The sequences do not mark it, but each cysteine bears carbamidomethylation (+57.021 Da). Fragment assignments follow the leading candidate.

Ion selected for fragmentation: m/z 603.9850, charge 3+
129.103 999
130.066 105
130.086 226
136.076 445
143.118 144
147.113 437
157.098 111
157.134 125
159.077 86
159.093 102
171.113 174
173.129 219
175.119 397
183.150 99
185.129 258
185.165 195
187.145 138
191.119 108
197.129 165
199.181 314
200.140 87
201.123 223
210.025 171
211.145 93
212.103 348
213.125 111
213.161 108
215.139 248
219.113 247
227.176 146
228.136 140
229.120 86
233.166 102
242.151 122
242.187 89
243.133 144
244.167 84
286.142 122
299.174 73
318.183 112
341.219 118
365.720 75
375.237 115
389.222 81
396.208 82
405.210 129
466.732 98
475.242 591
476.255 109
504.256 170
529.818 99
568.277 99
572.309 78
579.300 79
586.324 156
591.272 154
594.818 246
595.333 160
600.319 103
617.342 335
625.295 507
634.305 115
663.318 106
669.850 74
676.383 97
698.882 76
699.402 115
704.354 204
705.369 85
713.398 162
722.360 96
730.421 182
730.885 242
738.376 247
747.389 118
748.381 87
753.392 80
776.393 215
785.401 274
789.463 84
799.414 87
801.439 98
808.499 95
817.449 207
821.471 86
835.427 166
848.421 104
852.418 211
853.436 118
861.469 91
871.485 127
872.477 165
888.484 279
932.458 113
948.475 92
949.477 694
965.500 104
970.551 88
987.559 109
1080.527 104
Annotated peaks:
147.11 → y1+ +K
405.21 → y4+ +GSN
568.28 → y5+ +Y
625.30 → y6+ +G
738.38 → y7+ +I
852.42 → y8+ +N
949.48 → y9+ +P
475.24 → y9++
1080.53 → y10+ +M
504.26 → b4+
617.34 → b5+ +I
730.42 → b6+ +L
365.72 → b6++
861.47 → b7+ +M
129.10 → y1-H2O+
130.09 → y1-NH3+
932.46 → y9-NH3+
466.73 → y9-NH3++
801.44 → y15-H2O++
600.32 → b5-NH3+
713.40 → b6-NH3+
299.17 → internal GQI
136.08 → Imm-Y
Top hit: (carb)-FKGQILMPNIGYGSNK
Match confidence: 99%
PTMs: carbamylation on the N-terminus; Protein's organism: Homo sapiens; Neutral mass: 1808.933 Da; Order not fixed by the main ion series: F1-Q4, G13-N15

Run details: This sample is of Homo sapiens origin. Conditions of this sample: material: glioblastoma cell line cells. The peptide ions were fragmented by HCD.